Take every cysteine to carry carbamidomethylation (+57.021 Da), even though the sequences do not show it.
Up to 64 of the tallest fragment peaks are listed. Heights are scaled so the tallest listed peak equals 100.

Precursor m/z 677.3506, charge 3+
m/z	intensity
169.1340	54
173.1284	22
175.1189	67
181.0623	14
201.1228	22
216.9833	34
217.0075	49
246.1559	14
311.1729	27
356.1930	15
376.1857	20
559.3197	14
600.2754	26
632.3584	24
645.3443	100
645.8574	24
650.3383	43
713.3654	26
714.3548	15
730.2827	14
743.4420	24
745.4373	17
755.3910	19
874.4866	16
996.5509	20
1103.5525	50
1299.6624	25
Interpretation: QNLFDLPVNDEIEEVKK (confidence 90%)
Modifications: none | Chemical formula: C90H144N22O31 | Matched intensity: 37% | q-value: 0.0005 | Taxon: Streptococcus mutans | Order not fixed by the main ion series: Q1-L3, F4-L6, P7-V8, N9-D10, E13-K17
Identified fragments:
b3+ 356.1930
LFD internal 376.1857
b5-H2O+ 600.2754
y5+ 632.3584
y11++ 650.3383
b6-H2O+ 713.3654
b6-NH3+ 714.3548
y6+ 745.4373
y13-H2O++ 755.3910
y7+ 874.4866
y9+ 1103.5525
y11+ 1299.6624

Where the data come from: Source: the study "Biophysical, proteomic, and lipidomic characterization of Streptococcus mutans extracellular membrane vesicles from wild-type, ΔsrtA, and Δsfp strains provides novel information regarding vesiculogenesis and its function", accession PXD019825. In terms of species, the sample is from Streptococcus mutans serotype C. Digestion was done with trypsin. The spectra were recorded on Q Exactive HF.